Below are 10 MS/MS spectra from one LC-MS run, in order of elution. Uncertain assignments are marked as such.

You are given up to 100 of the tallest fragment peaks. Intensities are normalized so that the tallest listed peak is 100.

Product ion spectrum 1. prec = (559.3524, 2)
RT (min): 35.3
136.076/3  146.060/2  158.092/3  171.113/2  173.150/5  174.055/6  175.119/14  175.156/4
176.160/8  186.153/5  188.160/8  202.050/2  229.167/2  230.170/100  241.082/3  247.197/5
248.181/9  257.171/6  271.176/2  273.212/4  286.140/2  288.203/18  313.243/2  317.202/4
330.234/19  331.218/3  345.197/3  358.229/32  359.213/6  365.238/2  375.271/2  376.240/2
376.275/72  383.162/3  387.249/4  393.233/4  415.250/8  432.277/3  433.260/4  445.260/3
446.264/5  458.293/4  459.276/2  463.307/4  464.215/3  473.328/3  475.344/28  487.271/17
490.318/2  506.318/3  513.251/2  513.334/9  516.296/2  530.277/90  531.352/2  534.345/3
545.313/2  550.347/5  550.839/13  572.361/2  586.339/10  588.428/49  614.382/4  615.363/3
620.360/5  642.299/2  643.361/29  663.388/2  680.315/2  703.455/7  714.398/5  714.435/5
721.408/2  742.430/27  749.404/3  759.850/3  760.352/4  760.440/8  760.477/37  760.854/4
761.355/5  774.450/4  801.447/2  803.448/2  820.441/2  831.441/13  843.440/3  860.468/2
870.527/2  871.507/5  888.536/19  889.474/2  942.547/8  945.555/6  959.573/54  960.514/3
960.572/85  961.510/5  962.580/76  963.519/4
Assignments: no assignments
Best candidate: unassigned

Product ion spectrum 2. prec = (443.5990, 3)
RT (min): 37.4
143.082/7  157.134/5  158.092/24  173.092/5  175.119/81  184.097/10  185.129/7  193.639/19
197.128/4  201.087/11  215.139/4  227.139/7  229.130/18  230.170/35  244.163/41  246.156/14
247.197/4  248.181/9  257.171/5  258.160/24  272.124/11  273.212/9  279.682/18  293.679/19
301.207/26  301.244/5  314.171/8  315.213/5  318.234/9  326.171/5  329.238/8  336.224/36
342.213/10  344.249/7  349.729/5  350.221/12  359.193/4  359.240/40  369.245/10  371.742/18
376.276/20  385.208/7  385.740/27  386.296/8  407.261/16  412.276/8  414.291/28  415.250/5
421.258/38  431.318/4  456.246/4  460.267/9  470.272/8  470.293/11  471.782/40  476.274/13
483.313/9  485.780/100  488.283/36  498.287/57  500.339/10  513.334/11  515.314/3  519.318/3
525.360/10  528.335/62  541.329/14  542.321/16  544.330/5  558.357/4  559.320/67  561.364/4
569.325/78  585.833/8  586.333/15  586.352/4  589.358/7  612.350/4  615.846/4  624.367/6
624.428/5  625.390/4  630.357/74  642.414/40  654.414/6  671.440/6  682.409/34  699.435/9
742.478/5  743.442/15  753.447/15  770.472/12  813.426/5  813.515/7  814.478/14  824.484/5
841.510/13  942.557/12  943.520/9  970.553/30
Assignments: no assignments
Best candidate: no peptide assigned

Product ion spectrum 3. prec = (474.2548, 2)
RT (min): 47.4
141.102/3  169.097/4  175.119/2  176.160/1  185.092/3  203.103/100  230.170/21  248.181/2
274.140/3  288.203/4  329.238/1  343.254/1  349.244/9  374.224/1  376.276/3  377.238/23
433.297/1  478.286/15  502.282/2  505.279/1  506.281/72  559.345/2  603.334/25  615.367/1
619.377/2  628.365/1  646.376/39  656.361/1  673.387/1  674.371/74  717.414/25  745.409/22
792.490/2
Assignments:
m/z 203.103: y2
m/z 274.140: y3
m/z 377.238: b1
m/z 506.281: b2
m/z 603.334: b3
m/z 674.371: b4
m/z 745.409: b5
m/z 185.092: y2-H2O
m/z 656.361: b4-H2O
m/z 349.244: a1
m/z 478.286: a2
m/z 646.376: a4
m/z 717.414: a5
m/z 141.102: int(PA-CO)
m/z 169.097: int(PA)
m/z 230.170: intact tag
Best candidate: [TMT6plex]-FEPAAPS (0.70) / anything else (0.30)

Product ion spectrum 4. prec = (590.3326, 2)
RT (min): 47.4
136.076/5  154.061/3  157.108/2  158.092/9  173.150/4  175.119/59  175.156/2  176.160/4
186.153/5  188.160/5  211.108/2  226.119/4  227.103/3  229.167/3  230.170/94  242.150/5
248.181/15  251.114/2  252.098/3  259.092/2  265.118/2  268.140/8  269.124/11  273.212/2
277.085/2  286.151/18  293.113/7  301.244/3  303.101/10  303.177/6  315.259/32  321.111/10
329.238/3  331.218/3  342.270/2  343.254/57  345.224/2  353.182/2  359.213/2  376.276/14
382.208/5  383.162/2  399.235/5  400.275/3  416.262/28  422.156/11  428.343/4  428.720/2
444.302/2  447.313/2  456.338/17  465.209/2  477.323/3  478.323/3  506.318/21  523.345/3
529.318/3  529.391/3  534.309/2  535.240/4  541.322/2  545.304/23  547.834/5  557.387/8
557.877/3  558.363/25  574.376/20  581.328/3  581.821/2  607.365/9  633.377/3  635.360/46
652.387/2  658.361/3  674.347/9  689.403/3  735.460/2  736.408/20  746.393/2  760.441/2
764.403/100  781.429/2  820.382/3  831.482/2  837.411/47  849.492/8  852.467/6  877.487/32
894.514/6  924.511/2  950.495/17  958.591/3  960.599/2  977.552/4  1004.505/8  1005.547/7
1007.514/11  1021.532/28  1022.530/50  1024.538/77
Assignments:
m/z 175.119: y1
m/z 303.177: y2
m/z 416.262: y3
m/z 545.304: y4
m/z 674.347: y5
m/z 837.411: y6
m/z 343.254: b1
m/z 506.318: b2
m/z 635.360: b3
m/z 764.403: b4
m/z 877.487: b5
m/z 1005.547: b6
m/z 157.108: y1-H2O
m/z 158.092: y1-NH3
m/z 286.151: y2-NH3
m/z 399.235: y3-NH3
m/z 820.382: y6-NH3
m/z 746.393: b4-H2O
m/z 315.259: a1
m/z 478.323: a2
m/z 607.365: a3
m/z 736.408: a4
m/z 849.492: a5
m/z 977.552: a6
m/z 581.328: p-H2O^2
m/z 581.821: p-NH3^2
m/z 242.150: int(LQ)
m/z 259.092: int(EE)
m/z 265.118: int(YE-CO)
m/z 293.113: int(YE)
m/z 422.156: int(YEE)
m/z 535.240: int(YEEL)
m/z 136.076: immonium Y
m/z 230.170: intact tag
Best candidate: [TMT6plex]-LYEELQR (0.40) / anything else (0.60)

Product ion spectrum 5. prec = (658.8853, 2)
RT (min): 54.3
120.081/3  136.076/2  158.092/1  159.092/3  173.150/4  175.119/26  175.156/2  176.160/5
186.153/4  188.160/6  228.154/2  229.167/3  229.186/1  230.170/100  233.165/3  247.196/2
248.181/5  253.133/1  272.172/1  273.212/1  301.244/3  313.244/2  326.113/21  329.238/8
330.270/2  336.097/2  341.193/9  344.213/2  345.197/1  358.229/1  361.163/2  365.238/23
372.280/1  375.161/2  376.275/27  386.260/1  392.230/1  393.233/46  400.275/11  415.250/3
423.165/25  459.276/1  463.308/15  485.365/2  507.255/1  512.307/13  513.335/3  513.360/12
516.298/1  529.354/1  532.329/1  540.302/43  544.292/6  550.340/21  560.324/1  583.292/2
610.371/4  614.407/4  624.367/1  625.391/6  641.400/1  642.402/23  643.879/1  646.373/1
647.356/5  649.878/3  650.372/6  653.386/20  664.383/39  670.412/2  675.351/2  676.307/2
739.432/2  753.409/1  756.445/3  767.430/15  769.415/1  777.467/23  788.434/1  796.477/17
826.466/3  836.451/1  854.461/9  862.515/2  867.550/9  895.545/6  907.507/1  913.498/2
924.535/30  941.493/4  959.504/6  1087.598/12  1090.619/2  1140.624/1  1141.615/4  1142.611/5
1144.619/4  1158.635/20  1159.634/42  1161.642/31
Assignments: no assignments
Best candidate: no reliable match

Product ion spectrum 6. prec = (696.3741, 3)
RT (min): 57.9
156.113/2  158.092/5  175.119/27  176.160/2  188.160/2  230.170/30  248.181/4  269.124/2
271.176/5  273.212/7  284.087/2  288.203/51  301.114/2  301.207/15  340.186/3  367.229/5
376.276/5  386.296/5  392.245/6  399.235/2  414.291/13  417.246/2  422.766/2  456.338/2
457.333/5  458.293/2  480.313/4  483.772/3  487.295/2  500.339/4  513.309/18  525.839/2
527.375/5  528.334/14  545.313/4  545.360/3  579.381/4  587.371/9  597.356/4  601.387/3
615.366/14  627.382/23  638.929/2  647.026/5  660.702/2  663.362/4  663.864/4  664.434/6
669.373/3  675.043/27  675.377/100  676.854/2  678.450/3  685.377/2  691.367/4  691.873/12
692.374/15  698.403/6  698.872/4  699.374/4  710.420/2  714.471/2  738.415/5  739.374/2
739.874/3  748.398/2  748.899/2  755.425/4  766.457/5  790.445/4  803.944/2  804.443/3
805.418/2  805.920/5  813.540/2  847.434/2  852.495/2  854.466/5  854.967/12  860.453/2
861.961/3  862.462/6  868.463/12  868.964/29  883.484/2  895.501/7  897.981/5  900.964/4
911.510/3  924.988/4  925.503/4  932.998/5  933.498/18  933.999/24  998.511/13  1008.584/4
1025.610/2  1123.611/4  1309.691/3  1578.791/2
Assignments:
m/z 175.119: y1
m/z 288.203: y2
m/z 417.246: y3
m/z 627.382: y5
m/z 392.245: y6^2
m/z 1025.610: y8
m/z 513.309: y8^2
m/z 663.362: y11^2
m/z 301.207: b1
m/z 414.291: b2
m/z 528.334: b3
m/z 615.366: b4
m/z 158.092: y1-NH3
m/z 271.176: y2-NH3
m/z 399.235: y3-H2O
m/z 766.457: y6-NH3
m/z 895.501: y7-NH3
m/z 1008.584: y8-NH3
m/z 1123.611: y9-NH3
m/z 597.356: b4-H2O
m/z 698.403: b5-CH4SO
m/z 755.425: b6-CH4SO
m/z 883.484: b7-CH4SO
m/z 998.511: b8-CH4SO
m/z 273.212: a1
m/z 386.296: a2
m/z 500.339: a3
m/z 587.371: a4
m/z 675.043: p-CH4SO^3
m/z 301.114: int(GQD)
m/z 340.186: int(PLE)
m/z 230.170: intact tag
m/z 663.864: y11^2 iso1
Best candidate: [TMT6plex]-ALNSM[Oxidation]GQDLERPLELR (0.98)
Calculated monoisotopic mass: 2086.1044 Da | Precursor error: -1.9 ppm

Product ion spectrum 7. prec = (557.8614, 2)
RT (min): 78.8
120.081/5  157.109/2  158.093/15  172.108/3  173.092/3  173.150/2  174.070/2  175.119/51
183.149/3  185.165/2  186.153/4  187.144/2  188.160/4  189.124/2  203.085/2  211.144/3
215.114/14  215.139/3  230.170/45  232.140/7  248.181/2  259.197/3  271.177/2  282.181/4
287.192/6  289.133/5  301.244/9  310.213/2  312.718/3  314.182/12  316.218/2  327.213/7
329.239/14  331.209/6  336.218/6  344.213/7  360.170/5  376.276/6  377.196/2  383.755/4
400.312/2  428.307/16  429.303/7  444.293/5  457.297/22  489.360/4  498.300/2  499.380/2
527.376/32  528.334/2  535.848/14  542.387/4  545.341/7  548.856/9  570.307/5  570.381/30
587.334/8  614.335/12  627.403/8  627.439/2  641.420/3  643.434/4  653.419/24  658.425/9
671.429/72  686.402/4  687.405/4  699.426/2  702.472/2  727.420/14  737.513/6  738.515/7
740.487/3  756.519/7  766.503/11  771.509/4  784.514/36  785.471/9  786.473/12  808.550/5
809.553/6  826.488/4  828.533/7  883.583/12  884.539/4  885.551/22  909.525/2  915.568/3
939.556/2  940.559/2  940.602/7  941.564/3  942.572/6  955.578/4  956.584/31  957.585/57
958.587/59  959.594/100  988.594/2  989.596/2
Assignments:
m/z 175.119: y1
m/z 232.140: y2
m/z 545.341: y5
m/z 658.425: y6
m/z 771.509: y7
m/z 344.213: b1
m/z 457.297: b2
m/z 570.381: b3
m/z 883.583: b6
m/z 940.602: b7
m/z 157.109: y1-H2O
m/z 158.093: y1-NH3
m/z 215.114: y2-NH3
m/z 327.213: y3-H2O
m/z 316.218: a1
m/z 429.303: a2
m/z 542.387: a3
m/z 548.856: p-H2O^2
m/z 230.170: intact tag
Best candidate: [TMT6plex]-NLISLIGR (0.45) / [TMT6plex]-VVVPIAMR isolated at M+1 (0.25) / anything else (0.30)
More than one sequence is compatible with the scan.

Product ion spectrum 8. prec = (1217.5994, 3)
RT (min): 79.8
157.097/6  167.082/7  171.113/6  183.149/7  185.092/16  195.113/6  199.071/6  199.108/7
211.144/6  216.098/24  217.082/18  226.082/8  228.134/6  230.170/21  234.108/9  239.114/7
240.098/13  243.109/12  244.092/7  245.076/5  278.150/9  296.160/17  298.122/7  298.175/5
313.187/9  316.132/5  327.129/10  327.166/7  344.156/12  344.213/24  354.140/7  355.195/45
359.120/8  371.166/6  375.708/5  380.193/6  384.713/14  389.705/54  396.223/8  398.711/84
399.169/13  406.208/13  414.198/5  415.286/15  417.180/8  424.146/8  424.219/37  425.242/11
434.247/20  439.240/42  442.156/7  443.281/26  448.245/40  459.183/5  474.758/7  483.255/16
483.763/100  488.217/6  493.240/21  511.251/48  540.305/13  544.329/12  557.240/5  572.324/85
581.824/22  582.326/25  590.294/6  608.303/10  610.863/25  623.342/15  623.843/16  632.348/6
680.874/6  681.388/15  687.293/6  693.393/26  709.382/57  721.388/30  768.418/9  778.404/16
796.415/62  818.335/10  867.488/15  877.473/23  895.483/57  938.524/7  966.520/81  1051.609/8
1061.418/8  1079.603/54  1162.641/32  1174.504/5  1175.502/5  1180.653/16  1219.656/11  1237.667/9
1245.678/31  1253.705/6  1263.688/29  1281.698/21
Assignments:
m/z 234.108: y2
m/z 344.213: b1
m/z 443.281: b2
m/z 572.324: b3
m/z 709.382: b4
m/z 355.195: b4^2
m/z 796.415: b5
m/z 398.711: b5^2
m/z 895.483: b6
m/z 448.245: b6^2
m/z 966.520: b7
m/z 483.763: b7^2
m/z 1079.603: b8
m/z 540.305: b8^2
m/z 1180.653: b9
m/z 1281.698: b10
m/z 216.098: y2-H2O
m/z 217.082: y2-NH3
m/z 344.156: y3-H2O
m/z 459.183: y4-NH3
m/z 778.404: b5-H2O
m/z 389.705: b5-H2O^2
m/z 877.473: b6-H2O
m/z 439.240: b6-H2O^2
m/z 474.758: b7-H2O^2
m/z 1162.641: b9-H2O
m/z 581.824: b9-H2O^2
m/z 1263.688: b10-H2O
m/z 632.348: b10-H2O^2
m/z 680.874: b11-H2O^2
m/z 415.286: a2
m/z 544.329: a3
m/z 681.388: a4
m/z 768.418: a5
m/z 867.488: a6
m/z 938.524: a7
m/z 1051.609: a8
m/z 1253.705: a10
m/z 157.097: int(SP-CO)
m/z 167.082: int(SP-H2O)
m/z 171.113: int(VA)
m/z 183.149: int(PL-CO)
m/z 185.092: int(SP)
m/z 195.113: int(PP)
m/z 199.108: int(TP)
m/z 211.144: int(PL)
m/z 226.082: int(EN-H2O)
m/z 228.134: int(NL)
m/z 243.109: int(NQ)
m/z 244.092: int(EN)
m/z 245.076: int(DE)
m/z 278.150: int(TPP-H2O)
m/z 296.160: int(TPP)
m/z 298.122: int(PSM-H2O)
m/z 298.175: int(SPL)
m/z 316.132: int(PSM)
m/z 327.166: int(PTQ)
m/z 354.140: int(EHS)
m/z 359.120: int(DEN)
m/z 371.166: int(NQQ)
m/z 414.198: int(PTQS)
m/z 417.180: int(PSMT)
m/z 424.219: int(PPTQ)
m/z 488.217: int(PSMTA)
m/z 511.251: int(PPTQS)
m/z 608.303: int(PPTQSP)
m/z 230.170: intact tag
m/z 582.326: b9-H2O^2 iso1
Best candidate: [TMT6plex]-NVEHSVALTTPPTQSPLPSMTASGADENLNQQS (0.90)
Calculated monoisotopic mass: 3649.7733 Da | Precursor error: +0.8 ppm

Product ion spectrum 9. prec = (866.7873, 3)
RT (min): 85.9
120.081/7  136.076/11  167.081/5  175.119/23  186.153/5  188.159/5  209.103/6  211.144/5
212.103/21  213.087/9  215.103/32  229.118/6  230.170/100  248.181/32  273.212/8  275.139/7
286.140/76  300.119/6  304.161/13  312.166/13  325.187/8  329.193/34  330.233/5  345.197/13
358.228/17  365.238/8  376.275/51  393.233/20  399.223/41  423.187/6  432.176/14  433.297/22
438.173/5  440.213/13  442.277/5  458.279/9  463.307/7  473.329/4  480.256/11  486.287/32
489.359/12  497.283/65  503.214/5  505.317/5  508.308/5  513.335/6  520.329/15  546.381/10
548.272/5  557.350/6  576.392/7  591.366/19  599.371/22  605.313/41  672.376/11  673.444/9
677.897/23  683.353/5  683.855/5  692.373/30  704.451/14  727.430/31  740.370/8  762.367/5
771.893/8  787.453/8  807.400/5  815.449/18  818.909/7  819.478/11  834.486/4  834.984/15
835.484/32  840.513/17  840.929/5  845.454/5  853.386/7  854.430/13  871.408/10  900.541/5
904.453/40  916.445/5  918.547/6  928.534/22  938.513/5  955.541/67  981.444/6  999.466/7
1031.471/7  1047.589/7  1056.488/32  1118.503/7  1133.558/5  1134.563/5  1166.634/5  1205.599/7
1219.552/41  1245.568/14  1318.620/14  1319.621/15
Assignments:
m/z 175.119: y1
m/z 329.193: y3
m/z 442.277: y4
m/z 692.373: y6
m/z 807.400: y7
m/z 904.453: y8
m/z 1133.558: y10
m/z 1319.621: y12
m/z 358.228: b1
m/z 486.287: b2
m/z 599.371: b3
m/z 727.430: b4
m/z 840.513: b5
m/z 955.541: b6
m/z 1166.634: b8
m/z 312.166: y3-NH3
m/z 871.408: y16-NH3^2
m/z 938.513: b6-NH3
m/z 330.233: a1
m/z 300.119: int(PDS)
m/z 325.187: int(PNL)
m/z 440.213: int(LDPN)
m/z 136.076: immonium Y
m/z 230.170: intact tag
m/z 1134.563: y10 iso1
Best candidate: [TMT6plex]-QQLQLDPNLDATQPDSYLPGR (0.99)
Calculated monoisotopic mass: 2597.3288 Da | Precursor error: +4.3 ppm

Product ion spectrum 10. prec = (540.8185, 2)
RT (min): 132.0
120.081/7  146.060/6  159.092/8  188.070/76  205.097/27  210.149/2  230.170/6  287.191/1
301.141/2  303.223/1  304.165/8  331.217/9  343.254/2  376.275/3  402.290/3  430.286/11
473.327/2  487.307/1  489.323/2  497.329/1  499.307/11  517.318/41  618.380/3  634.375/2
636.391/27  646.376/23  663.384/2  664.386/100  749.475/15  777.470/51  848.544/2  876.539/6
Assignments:
m/z 205.097: y1
m/z 304.165: y2
m/z 331.217: b1
m/z 430.286: b2
m/z 517.318: b3
m/z 664.386: b4
m/z 777.470: b5
m/z 876.539: b6
m/z 499.307: b3-H2O
m/z 646.376: b4-H2O
m/z 303.223: a1
m/z 402.290: a2
m/z 489.323: a3
m/z 636.391: a4
m/z 749.475: a5
m/z 848.544: a6
m/z 120.081: immonium F
m/z 159.092: immonium W
m/z 230.170: intact tag
Best candidate: [TMT6plex]-TVSFIVW (0.95)
Calculated monoisotopic mass: 1079.6218 Da | Precursor error: +0.6 ppm

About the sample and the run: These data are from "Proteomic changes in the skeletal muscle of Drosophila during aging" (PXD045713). Sampled organism(s): Drosophila melanogaster. The sample: run type: fraction series; strain: w1118; material: thorax (skeletal muscle), male; mixed conditions: age 1 week and 8 weeks; fraction: 12. Proteolysis was carried out with trypsin. These are HCD spectra acquired on Orbitrap Fusion.